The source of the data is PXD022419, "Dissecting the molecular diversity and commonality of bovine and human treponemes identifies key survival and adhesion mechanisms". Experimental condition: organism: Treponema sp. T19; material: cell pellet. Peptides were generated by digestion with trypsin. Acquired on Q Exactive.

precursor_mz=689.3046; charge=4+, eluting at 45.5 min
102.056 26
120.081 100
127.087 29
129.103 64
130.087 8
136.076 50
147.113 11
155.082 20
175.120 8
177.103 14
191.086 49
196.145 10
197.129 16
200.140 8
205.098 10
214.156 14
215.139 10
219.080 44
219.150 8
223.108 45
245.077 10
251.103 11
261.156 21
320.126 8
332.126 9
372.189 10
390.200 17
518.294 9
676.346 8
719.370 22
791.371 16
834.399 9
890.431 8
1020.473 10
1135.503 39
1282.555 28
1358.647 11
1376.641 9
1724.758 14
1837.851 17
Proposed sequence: M(ox)ASYDGFELENAKFDDADSNKEGGK
Confidence: confident, 99%
PTMs: oxidation on M1
Mass error: +4.7 ppm
Cleavages seen: 9 of 24
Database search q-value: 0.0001
Source protein: Flagellar filament outer layer protein FlaA (HMPREF9195_00014, A0AA87NNU0)
Measured neutral mass: 2753.189 Da
Order taken from the database: M1-A2, S3-E8, L9-K13, F14-A17, S19-N20
Annotated peaks: 102.056 -> E immonium, 120.081 -> F immonium, 129.103 -> y1-H2O, 130.087 -> y1-NH3, 136.076 -> Y immonium, 147.113 -> y1, 155.082 -> b2-CH4SO, 177.103 -> internal-GF-CO, 191.086 -> a2, 200.140 -> internal-AK, 205.098 -> internal-GF, 219.080 -> b2, 223.108 -> internal-SY-CO, 251.103 -> internal-SY, 261.156 -> y3, 320.126 -> internal-DGF, 372.189 -> y4-H2O, 390.200 -> y4, 518.294 -> y5, 719.370 -> y7, 834.399 -> y8, 1282.555 -> y12, 1837.851 -> y17